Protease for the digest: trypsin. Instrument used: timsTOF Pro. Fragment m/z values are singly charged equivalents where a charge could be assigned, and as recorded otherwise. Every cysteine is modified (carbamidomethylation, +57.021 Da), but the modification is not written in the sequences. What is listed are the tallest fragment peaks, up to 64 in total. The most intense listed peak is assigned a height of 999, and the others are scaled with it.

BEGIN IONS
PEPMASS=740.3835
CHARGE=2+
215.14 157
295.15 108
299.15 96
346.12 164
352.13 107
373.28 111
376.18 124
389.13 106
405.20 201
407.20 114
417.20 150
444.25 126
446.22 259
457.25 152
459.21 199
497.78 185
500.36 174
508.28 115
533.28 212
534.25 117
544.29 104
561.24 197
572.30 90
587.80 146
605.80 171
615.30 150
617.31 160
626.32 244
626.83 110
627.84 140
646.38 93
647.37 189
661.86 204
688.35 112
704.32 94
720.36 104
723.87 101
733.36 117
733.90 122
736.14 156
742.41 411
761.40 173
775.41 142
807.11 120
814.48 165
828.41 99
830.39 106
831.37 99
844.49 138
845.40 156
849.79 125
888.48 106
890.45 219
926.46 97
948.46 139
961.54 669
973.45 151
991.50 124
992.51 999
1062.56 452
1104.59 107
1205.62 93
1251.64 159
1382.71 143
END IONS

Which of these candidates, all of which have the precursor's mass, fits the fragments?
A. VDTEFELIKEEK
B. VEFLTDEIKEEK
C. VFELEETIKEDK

VEFLTDEIKEEK (B).

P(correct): 0.99
Fragment ions: y3 at 405.20, y4 at 533.28, y5 at 646.38, y6 at 775.41, y7 at 890.45, y8 at 991.50, y9 at 1104.59, y10 at 1251.64, y10^2 at 626.32, b3 at 376.18, y10-H2O^2 at 617.31, b5-H2O at 572.30